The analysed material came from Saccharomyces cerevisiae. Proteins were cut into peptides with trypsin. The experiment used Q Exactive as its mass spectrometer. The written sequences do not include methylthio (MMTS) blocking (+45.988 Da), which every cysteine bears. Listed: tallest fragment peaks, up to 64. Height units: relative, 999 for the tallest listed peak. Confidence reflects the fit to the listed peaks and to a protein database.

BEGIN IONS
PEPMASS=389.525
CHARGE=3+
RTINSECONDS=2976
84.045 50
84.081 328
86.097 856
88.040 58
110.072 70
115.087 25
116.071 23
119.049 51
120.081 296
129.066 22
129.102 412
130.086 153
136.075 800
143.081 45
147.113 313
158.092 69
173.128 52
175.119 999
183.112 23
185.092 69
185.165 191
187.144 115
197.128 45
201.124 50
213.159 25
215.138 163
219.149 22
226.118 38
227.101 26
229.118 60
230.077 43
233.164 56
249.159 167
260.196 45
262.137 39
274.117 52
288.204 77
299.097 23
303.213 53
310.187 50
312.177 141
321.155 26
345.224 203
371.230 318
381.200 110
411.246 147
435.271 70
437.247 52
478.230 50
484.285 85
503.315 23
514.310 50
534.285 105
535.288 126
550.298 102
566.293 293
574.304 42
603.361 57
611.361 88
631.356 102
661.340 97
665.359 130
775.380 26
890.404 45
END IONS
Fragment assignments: y1 = 175.119 | y2 = 312.177 | y3 = 411.246 | y4 = 574.304 | y5 = 661.340 | y6 = 775.380 | y7 = 890.404 | y1-NH3 = 158.092 | a2 = 249.159 | int(LD-CO) = 201.124 | int(LD) = 229.118 | int(DN) = 230.077 | immonium L/I = 86.097 | immonium D = 88.040 | immonium H = 110.072 | immonium Y = 136.075
Best match: YLDNSYVHR [secure, 99%]
Molecular formula: C52H75N15O16 | Calculated mass: 1165.5516 Da | Intensity explained: 43% | Bonds covered: 7 of 8 | Observed mass: 1165.553 Da | Residues whose order the peaks leave open: Y1-L2